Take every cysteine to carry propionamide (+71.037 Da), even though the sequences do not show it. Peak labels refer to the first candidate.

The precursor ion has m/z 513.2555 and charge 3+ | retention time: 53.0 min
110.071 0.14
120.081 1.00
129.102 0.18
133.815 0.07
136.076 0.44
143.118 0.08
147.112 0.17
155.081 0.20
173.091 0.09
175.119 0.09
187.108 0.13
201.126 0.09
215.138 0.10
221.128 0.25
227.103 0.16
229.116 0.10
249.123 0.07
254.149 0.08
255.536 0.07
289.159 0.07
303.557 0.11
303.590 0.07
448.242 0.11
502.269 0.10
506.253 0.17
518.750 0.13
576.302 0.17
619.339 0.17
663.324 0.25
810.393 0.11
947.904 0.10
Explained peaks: imm. F 120.081; y(1)-H2O 129.102; y(1) 147.112; int. GP 155.081; int. AT 173.091; a(2) 221.128; int. PE 227.103; b(2) 249.123; int. GPV 254.149; y(4) 448.242; b(5) 502.269; y(10)++ 518.750; y(6) 576.302; y(7) 663.324; y(8) 810.393
Leading candidate: TFGPVPEFSGATAEK (99%)
PTMs: none; Elemental formula: C70H104N16O23; Theoretical neutral mass: 1536.7460 Da; Error: -0.9 ppm; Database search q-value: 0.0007; Organism: Bos taurus; Neutral mass: 1536.745 Da; Stretches of unproven order: T1-F2, G3-V5, P6-E7, G10-A11, T12-E14

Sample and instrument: The sample under study is from Bos taurus. Sample conditions: strain: German Holstein; material: kidney cortex and medulla; medium: total mixed ration, 15% crude protein. Digestion enzyme: trypsin. Analysis was carried out on Q Exactive HF.